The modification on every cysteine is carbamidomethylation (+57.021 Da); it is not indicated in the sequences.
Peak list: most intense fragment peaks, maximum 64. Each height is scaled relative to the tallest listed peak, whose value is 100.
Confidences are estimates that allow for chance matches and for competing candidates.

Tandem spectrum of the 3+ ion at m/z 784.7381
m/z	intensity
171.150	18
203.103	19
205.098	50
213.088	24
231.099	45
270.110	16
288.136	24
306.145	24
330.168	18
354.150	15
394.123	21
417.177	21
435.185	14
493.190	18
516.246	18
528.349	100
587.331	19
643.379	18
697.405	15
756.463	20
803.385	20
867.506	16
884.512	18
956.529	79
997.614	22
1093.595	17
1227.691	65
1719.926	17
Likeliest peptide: FGTEVVYDDVTELQLDGPVKK
Certainty: 90%
Modifications: none
Chemical formula: C106H166N24O36
Monoisotopic mass: 2351.1897 Da
Intensity explained: 74%
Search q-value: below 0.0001
Neutral mass: 2351.192 Da
Fragment assignments: int(TE-CO) = 203.103 | b2 = 205.098 | int(TE-H2O) = 213.088 | int(TE) = 231.099 | int(DGP) = 270.110 | b3-H2O = 288.136 | b3 = 306.145 | int(TEV) = 330.168 | int(YDD) = 394.123 | b4-H2O = 417.177 | b4 = 435.185 | int(VYDD) = 493.190 | b5-H2O = 516.246 | y5 = 528.349 | y6 = 643.379 | y7 = 756.463 | y8-NH3 = 867.506 | y8 = 884.512 | y9 = 997.614 | y11 = 1227.691

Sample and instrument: The sample originates from Microbacterium sp. Sample details: strain: Viu2A. Protease: trypsin. Source instrument: Q Exactive HF.